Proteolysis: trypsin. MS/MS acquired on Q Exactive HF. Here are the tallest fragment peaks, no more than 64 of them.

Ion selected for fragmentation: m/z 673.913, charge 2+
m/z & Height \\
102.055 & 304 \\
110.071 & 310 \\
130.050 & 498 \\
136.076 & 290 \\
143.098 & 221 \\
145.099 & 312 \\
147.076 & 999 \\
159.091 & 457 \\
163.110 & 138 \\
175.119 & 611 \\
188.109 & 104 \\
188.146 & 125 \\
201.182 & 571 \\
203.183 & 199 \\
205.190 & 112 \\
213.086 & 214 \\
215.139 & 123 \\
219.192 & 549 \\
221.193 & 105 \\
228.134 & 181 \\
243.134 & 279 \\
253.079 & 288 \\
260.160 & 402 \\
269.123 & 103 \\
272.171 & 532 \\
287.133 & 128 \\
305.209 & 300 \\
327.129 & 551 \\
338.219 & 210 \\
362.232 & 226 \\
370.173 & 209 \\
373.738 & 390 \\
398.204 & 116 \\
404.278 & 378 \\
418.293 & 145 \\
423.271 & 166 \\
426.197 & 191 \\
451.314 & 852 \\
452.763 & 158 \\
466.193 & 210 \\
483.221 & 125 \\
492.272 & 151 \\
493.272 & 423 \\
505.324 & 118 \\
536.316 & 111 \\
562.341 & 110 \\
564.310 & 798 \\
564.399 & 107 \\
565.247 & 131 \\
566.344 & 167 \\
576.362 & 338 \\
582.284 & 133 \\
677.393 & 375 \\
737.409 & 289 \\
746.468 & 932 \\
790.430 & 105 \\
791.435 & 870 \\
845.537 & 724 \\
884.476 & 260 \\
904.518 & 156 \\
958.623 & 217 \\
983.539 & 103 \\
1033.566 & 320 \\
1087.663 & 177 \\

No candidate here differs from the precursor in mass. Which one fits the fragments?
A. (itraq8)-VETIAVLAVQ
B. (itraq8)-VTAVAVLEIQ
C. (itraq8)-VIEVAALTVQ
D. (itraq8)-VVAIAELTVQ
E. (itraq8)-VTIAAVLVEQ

B, which is (itraq8)-VTAVAVLEIQ.

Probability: 99%
Fragment assignments: {"y(1)": 147.076, "y(2)": 260.160, "b(1)": 404.278, "b(2)": 505.324, "b(3)": 576.362, "b(5)": 746.468, "b(6)": 845.537, "b(7)": 958.623, "b(8)": 1087.663, "y(1)-NH3": 130.050, "y(2)-NH3": 243.134, "E immonium": 102.055, "intact tag": 305.209}